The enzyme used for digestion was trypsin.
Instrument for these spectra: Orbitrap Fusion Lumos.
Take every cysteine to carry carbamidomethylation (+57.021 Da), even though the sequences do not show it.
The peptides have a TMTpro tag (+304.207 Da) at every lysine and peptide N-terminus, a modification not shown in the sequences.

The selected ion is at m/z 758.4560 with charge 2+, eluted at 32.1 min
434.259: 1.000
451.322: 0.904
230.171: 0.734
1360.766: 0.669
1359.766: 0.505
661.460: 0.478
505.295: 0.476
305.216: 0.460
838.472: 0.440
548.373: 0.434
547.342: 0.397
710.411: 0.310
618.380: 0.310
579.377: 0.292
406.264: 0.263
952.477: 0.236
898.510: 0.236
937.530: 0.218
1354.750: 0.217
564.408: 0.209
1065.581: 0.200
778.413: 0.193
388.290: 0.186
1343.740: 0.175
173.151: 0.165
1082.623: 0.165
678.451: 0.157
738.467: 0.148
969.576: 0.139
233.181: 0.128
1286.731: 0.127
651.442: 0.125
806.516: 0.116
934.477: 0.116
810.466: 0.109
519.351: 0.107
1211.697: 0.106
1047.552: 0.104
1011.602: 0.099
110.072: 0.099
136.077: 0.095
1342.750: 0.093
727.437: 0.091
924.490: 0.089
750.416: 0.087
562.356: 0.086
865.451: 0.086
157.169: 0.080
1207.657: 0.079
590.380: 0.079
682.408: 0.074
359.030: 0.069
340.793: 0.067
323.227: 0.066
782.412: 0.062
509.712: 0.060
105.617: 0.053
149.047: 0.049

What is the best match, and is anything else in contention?
1. EIYQVQK (confident, 99%)

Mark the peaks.
- 136.077: immonium Y
- 305.216: cleaved tag
- 406.264: a1
- 434.259: b1
- 451.322: y1
- 519.351: a2
- 547.342: b2
- 562.356: y2-NH3
- 579.377: y2
- 678.451: y3
- 682.408: a3
- 710.411: b3
- 806.516: y4
- 810.466: a4
- 838.472: b4
- 937.530: b5
- 969.576: y5
- 1065.581: b6
Likely also present: EAICSSLK (2+, m/z 758.44): b2 505.295, y2 564.408, b3 618.380, y3 651.442, y4 738.467, b4 778.413, b5 865.451, y5 898.510, b6 952.477, y7 1082.623